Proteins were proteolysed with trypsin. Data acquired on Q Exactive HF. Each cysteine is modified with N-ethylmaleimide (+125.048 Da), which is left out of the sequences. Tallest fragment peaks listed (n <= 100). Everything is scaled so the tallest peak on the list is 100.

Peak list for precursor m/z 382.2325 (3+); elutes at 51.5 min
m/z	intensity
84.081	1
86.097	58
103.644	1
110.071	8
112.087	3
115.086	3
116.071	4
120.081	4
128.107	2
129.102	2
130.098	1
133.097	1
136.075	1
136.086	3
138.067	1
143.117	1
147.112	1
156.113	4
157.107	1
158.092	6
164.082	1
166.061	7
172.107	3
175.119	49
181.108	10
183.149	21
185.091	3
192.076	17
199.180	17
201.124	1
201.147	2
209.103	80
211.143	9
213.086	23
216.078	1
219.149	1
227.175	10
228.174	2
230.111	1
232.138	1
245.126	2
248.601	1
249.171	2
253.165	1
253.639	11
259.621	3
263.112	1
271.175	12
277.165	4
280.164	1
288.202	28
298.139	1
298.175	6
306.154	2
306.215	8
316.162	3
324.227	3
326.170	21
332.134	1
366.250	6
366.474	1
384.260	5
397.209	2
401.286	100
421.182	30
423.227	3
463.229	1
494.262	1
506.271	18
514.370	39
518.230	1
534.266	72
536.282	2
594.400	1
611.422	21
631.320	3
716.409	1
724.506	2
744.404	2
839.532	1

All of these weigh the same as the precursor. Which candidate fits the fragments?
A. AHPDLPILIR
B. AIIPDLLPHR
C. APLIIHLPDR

AHPDLPILIR, option A. Ion types: b and y; matched: 16 for A, 1 for B and 1 for C.

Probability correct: 99%
Peak assignments:
* 401.286 = y(3)
* 209.103 = b(2)
* 534.266 = b(5)
* 86.097 = imm(L/I)
* 175.119 = y(1)
* 514.370 = y(4)
* 421.182 = b(4)
* 288.202 = y(2)
* 213.086 = PD internal
* 183.149 = LP-CO internal
* 611.422 = y(5)
* 326.170 = PDL internal
* 506.271 = a(5)
* 199.180 = IL-CO internal
* 271.175 = y(2)-NH3
* 181.108 = a(2)
* 227.175 = IL internal
* 211.143 = LP internal
* 306.215 = y(5)++
* 110.071 = imm(H)
* 158.092 = y(1)-NH3
* 384.260 = y(3)-NH3
* 631.320 = b(6)
* 324.227 = LPI internal
* 112.087 = imm(R-NH3)
* 185.091 = PD-CO internal
* 316.162 = b(6)++
* 306.154 = b(3)
* 724.506 = y(6)
* 201.147 = y(3)++
* 744.404 = b(7)
* 157.107 = y(1)-H2O
* 839.532 = y(7)
* 716.409 = a(7)
* 463.229 = HPDL internal
* 594.400 = y(5)-NH3